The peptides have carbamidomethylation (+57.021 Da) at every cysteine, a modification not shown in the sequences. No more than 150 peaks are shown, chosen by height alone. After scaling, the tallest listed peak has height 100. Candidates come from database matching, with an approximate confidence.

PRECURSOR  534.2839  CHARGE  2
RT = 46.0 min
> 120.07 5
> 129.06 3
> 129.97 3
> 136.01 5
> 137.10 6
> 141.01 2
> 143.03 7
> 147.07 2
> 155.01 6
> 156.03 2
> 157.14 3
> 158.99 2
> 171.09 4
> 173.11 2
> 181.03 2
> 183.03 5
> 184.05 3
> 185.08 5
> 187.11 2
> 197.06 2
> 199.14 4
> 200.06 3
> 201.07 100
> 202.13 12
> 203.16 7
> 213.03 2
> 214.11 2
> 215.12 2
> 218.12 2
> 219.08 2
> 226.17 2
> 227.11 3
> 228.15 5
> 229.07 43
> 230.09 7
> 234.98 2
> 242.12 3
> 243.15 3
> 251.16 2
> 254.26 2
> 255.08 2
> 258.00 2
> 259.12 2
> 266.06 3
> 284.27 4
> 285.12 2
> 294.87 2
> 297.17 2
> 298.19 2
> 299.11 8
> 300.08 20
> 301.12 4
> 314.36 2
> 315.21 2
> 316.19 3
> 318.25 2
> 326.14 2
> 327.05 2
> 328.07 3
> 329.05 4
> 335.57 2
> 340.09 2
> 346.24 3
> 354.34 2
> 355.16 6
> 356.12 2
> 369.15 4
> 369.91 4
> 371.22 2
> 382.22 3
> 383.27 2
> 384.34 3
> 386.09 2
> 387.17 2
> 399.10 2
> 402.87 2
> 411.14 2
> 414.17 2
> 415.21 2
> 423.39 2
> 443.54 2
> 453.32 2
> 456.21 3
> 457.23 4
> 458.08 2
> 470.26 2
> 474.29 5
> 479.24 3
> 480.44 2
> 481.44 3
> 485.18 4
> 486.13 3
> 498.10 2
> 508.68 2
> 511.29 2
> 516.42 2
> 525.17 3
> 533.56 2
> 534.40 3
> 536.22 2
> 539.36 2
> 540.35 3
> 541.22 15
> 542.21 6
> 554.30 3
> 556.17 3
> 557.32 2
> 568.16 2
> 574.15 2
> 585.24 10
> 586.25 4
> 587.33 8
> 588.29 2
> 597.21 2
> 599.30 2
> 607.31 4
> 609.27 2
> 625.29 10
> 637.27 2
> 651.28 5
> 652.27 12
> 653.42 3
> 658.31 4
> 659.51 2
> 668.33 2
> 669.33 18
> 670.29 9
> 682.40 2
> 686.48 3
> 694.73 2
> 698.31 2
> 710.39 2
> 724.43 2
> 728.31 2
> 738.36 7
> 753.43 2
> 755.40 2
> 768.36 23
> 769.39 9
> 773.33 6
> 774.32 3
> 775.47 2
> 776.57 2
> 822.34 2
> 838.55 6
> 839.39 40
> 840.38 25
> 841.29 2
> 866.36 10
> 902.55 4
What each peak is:
m/z 201.07: a2
m/z 229.07: b2
m/z 839.39: y7
m/z 840.38: y7 isotope
m/z 768.36: y6
m/z 300.08: b3
m/z 669.33: y5
m/z 541.22: y4
m/z 652.27: y5-NH3
m/z 670.29: y5 isotope
m/z 769.39: y6 isotope
m/z 355.16: y3
m/z 155.01: y1
m/z 137.10: y1-H2O
m/z 542.21: y4 isotope
m/z 651.28: y5-H2O
m/z 653.42: y5-NH3 isotope
m/z 266.06: y2-H2O
m/z 158.99: imm. W
m/z 399.10: b4
m/z 356.12: y3 isotope
Possible identities:
1. DLAVQWAEK(+8): 99%
Chemical formula: C42[13C]6H74N10[15N]2O15
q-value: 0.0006
Protein: Arginine--tRNA ligase, cytoplasmic (YDR341C, Q05506)
Location: 85-93
Stretches of unproven order: D1-L2, A7-E8

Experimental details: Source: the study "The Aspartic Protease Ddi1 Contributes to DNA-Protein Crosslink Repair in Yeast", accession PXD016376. organism=Saccharomyces cerevisiae. The sample: material: chromatin fraction. The sample was digested using trypsin. Run on Orbitrap Fusion, fragmented with HCD. Fragment tolerance: 0.5 m/z.